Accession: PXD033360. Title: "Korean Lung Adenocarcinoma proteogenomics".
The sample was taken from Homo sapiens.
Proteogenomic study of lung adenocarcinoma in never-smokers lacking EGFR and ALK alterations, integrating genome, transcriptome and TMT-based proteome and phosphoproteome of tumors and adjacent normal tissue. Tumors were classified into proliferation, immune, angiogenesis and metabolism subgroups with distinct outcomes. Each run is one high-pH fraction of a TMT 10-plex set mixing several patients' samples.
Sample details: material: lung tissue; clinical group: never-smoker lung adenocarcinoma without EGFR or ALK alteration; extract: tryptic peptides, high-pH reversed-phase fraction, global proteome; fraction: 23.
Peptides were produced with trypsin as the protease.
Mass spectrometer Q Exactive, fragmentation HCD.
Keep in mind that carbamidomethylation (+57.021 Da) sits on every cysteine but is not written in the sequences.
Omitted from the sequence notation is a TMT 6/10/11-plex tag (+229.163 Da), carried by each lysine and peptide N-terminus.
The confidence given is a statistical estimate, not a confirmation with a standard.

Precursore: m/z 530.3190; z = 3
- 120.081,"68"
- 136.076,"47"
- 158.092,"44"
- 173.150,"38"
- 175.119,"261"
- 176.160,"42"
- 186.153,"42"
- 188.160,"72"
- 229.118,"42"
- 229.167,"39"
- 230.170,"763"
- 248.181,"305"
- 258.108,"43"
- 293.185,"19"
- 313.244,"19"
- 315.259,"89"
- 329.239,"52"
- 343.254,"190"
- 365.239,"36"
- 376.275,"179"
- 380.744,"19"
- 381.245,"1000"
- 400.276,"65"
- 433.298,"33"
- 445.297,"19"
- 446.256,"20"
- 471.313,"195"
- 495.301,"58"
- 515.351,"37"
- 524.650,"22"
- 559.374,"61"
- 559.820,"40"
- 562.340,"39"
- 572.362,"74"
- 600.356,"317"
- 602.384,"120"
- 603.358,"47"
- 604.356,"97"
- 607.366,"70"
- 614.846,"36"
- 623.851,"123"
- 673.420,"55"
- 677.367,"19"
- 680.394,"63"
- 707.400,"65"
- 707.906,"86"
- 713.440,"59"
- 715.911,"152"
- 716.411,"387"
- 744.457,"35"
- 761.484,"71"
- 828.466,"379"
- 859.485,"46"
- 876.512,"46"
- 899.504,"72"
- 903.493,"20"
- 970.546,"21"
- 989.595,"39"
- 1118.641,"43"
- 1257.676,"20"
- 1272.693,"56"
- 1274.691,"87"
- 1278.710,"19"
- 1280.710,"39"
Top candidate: AGIEIN(deam)RQTK
Confidence in the match: probable
Modifications: deamidation on N6; Molecular formula: C63[13C]8H123N17[15N]2O21; Bonds covered: 5 of 9
Annotated peaks: 381.245 is y4(2+), 230.170 is intact tag, 828.466 is b6, 600.356 is b4, 471.313 is b3, 376.275 is y1, 572.362 is a4, 761.484 is y4, 713.440 is b5, 495.301 is y6(2+), 876.512 is y5, 859.485 is y5-NH3, 1118.641 is y7, 559.820 is y7(2+), 989.595 is y6, 744.457 is y4-NH3